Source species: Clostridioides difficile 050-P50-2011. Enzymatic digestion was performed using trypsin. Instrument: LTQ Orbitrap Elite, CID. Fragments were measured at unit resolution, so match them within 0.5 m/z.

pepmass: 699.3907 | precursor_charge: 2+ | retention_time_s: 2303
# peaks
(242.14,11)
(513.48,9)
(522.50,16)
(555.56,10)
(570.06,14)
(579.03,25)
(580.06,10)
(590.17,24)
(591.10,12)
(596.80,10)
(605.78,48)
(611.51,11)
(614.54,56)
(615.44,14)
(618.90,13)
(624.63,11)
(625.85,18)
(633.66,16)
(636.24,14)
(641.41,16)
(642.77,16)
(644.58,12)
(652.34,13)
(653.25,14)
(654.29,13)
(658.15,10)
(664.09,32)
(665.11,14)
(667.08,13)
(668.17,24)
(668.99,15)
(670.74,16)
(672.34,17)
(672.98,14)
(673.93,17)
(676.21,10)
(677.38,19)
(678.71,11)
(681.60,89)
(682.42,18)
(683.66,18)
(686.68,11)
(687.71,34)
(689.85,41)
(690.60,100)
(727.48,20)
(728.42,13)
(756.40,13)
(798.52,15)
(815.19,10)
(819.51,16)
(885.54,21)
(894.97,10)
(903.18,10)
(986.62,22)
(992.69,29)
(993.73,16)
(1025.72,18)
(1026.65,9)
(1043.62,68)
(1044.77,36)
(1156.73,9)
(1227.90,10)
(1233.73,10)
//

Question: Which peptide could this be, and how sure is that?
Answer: GIALGTSAHALGTTK
Probability: 99%
Could also be: none

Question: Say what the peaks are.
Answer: {"242.14": "b3", "513.48": "b6 or y11-H2O++", "522.50": "y11++", "579.03": "y12++", "614.54": "y13++", "690.60": "precursor-H2O++", "727.48": "y7", "798.52": "y8", "885.54": "y9", "986.62": "y10", "992.69": "b11", "993.73": "b11 isotope", "1043.62": "y11", "1044.77": "y11 isotope", "1156.73": "y12", "1233.73": "b14-H2O"}